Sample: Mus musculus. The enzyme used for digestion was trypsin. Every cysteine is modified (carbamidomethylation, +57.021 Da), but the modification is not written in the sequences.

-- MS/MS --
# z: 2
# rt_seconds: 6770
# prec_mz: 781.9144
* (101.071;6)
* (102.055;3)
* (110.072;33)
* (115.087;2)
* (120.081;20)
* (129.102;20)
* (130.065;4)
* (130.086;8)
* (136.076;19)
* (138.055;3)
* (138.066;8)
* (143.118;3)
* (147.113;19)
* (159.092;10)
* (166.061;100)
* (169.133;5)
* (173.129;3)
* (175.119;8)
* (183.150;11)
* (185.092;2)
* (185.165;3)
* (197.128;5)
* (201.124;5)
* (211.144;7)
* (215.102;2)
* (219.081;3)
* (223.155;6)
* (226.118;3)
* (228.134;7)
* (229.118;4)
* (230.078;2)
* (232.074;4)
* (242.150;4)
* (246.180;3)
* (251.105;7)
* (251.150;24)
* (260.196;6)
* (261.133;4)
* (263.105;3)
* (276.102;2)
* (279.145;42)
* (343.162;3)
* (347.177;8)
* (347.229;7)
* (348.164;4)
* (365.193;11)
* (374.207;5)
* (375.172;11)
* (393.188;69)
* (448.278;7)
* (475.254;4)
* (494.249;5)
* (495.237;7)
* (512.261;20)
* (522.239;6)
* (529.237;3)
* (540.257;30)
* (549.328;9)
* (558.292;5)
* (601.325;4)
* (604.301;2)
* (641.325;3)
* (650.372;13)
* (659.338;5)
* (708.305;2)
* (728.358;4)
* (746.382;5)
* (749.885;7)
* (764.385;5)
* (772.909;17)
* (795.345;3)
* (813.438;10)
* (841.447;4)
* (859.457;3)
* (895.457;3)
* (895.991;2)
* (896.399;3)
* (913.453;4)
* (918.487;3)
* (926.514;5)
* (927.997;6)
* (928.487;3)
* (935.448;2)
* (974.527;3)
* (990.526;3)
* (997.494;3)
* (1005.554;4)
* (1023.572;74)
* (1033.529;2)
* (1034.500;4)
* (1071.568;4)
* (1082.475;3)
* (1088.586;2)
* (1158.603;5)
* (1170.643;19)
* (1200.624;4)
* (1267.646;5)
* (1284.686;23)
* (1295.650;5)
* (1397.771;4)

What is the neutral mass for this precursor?
1561.814 Da, i.e. (m/z − 1.00728) × 2.

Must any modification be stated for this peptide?
Yes. The peptide carries the following: formylation on the N-terminus.

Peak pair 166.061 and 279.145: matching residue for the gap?
The match is leucine or isoleucine (L/I): gap 113.084, residue mass 113.084.

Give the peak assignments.
y(1) at 147.11, y(2) at 260.20, y(3) at 347.23, y(4) at 448.28, y(5) at 549.33, y(6) at 650.37, y(7) at 813.44, y(8) at 926.51, y(9) at 1023.57, y(10) at 1170.64, y(11) at 1284.69, y(12) at 1397.77, b(1) at 166.06, b(2) at 279.15, b(3) at 393.19, b(4) at 540.26, b(7) at 913.45, y(1)-H2O at 129.10, y(1)-NH3 at 130.09, y(9)-H2O at 1005.55, y(11)-NH3 at 1267.65, b(2)-H2O at 261.13, b(3)-H2O at 375.17, b(4)-H2O at 522.24, b(7)-H2O at 895.46, a(1) at 138.07, a(2) at 251.15, a(3) at 365.19, a(4) at 512.26, parent-H2O 2+ at 772.91, int SI-CO at 173.13, int PL-CO at 183.15, int SI at 201.12, int PL at 211.14, int IN at 228.13, int PLY at 374.21, int PLYT at 475.25, Imm-H at 110.07, Imm-F at 120.08, Imm-Y at 136.08

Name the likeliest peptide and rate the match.
* [Formyl]-HINFPLYTTTSIK, 90%